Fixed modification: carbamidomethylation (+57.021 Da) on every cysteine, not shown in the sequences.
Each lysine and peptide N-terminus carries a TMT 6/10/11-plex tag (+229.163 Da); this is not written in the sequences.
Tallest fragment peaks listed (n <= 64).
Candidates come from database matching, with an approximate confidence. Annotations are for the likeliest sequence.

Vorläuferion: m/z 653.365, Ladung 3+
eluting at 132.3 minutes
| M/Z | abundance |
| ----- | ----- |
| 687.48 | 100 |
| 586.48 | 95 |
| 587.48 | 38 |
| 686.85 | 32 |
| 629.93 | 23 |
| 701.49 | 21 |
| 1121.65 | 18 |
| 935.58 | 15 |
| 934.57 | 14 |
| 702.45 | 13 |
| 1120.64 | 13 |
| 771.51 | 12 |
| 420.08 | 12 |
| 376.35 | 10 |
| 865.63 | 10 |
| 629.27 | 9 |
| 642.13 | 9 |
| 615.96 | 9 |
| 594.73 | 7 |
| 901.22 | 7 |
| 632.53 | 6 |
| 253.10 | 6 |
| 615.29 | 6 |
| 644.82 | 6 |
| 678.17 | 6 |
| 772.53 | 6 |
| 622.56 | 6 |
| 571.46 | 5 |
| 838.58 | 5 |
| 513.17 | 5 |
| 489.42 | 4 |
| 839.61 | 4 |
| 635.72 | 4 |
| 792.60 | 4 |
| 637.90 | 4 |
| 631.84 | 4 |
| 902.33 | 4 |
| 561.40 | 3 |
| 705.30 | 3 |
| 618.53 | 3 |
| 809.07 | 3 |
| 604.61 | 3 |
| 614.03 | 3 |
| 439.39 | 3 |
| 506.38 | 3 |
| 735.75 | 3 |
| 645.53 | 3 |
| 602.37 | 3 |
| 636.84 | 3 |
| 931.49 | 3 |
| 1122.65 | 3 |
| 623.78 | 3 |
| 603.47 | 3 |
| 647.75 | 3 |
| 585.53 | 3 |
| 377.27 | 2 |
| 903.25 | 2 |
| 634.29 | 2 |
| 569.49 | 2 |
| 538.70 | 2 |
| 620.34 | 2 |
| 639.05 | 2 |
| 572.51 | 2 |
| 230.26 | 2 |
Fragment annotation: 376.35: y1, 377.27: y1+i, 420.08: y5^2, 489.42: y2, 571.46: b3, 572.51: b3+i, 586.48: y3, 587.48: y3+i, 629.27: b8^2, 686.85: b9^2, 701.49: y4, 771.51: b5, 772.53: b5+i, 838.58: y5, 934.57: b6, 1120.64: b7
Proposed sequence: LVQ(+0.98)AEYWHDPIK
Confidence in the match: 0.95
Backbone bonds with an ion: 8 of 11; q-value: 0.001; From protein: Palmitoyl-protein thioesterase 1 (PPT1, P50897); Measured neutral mass: 1957.073 Da; Order not fixed by the main ion series: L1-Q3, A4-E5

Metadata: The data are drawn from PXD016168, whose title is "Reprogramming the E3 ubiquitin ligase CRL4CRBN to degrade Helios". Sampled organism(s): Homo sapiens. Sample details: run type: fraction series; strain: Jurkat; material: cells; health: T-cell acute lymphoblastic leukemia cell line; time: 4 hours; tmt channels: vehicle (DMSO) x3, ALV1 1 µM, ALV2 1 µM; fraction: 17. The digest was prepared with trypsin. These are CID spectra acquired on Orbitrap Fusion Lumos. Expect fragment mass errors of up to 0.5 m/z.